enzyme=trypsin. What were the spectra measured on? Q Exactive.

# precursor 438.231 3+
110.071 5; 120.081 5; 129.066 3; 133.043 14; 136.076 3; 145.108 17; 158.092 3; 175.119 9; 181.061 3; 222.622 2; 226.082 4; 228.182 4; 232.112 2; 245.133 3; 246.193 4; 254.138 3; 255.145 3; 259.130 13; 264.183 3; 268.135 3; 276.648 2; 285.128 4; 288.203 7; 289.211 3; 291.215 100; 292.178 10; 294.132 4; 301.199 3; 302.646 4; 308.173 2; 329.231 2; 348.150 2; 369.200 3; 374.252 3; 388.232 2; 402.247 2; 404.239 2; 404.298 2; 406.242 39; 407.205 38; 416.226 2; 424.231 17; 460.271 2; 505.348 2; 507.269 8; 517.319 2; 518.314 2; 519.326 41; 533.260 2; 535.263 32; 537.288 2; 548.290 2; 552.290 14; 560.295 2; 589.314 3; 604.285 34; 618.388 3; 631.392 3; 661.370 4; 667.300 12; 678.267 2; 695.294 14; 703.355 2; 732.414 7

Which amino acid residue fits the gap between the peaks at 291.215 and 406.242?
A gap of 115.027 fits aspartate (D), residue mass 115.027.

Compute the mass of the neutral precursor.
1311.671 Da, where the mass equals 3 times (m/z − 1.00728).

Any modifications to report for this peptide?
Yes (an iTRAQ 4-plex tag on the N-terminus, carbamidomethylation on C4 and an iTRAQ 4-plex tag on K8).

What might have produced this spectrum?
(+144.10)-FDQC(+57.02)VLDK(+144.10)
Probability correct: 0.99

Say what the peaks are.
y1 291.22 | y3 519.33 | y2 406.24 | b2 407.21 | b3 535.26 | whole tag 145.11 | immonium C(cam) 133.04 | b4 695.29 | a4 667.30 | b1 292.18 | a3 507.27 | immonium F 120.08 | a1 264.18 | y2-H2O 388.23 | b4-NH3 678.27

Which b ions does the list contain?
b1, b2, b3 and b4.